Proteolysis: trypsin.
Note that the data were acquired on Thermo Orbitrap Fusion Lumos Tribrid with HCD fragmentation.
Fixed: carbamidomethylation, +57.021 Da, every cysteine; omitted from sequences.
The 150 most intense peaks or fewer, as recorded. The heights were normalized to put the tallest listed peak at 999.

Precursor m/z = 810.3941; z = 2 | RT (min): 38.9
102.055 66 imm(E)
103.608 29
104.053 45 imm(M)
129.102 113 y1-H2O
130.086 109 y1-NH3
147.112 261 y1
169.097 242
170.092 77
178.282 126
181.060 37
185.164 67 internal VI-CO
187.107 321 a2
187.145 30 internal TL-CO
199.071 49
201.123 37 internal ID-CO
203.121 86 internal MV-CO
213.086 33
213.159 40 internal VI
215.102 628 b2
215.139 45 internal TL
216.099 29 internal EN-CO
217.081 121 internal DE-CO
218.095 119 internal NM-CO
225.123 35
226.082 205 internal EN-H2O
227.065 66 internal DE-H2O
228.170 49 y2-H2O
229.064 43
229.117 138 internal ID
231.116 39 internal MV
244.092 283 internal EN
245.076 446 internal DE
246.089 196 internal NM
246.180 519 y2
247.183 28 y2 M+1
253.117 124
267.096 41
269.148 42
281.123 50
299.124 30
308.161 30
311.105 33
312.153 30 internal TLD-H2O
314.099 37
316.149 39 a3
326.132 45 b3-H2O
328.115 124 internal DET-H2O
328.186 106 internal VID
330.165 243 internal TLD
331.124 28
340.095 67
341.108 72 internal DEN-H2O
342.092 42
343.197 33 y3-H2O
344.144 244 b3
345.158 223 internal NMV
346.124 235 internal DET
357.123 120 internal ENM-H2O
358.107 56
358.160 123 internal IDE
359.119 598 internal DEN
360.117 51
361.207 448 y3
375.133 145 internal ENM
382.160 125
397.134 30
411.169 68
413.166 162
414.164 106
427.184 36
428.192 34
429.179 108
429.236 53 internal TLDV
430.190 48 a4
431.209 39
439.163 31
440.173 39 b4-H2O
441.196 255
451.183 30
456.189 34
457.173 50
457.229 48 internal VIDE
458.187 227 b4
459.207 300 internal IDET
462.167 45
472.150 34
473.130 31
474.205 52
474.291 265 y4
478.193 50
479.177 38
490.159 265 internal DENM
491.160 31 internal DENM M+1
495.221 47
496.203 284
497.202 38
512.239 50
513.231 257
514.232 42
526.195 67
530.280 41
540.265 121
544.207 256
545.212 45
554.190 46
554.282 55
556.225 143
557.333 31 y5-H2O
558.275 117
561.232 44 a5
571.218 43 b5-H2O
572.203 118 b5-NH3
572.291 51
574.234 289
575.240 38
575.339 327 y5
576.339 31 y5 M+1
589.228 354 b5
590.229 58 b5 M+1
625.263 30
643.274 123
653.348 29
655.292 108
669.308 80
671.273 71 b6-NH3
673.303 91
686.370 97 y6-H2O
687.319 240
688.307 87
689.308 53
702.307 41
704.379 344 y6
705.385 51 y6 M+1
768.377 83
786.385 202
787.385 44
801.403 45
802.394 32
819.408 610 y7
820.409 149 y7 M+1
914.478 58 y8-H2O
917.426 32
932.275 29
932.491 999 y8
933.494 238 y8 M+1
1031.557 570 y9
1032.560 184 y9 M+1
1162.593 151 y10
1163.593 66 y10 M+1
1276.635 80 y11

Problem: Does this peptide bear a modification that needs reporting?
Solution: None to report.

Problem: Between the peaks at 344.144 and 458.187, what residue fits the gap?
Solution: A residue mass of 114.043, that of asparagine (N), matches the observed gap of 114.043.

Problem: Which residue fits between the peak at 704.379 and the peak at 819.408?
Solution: Spacing 115.029 -> aspartate (D), residue mass 115.027.

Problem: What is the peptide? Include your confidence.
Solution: VDENMVIDETLDVK
P(correct): 99%

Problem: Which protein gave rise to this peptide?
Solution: Amyloid beta precursor like protein 2 (APLP2, Q06481), residues 649 to 662.

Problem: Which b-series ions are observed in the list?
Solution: b2, b3, b4 and b5.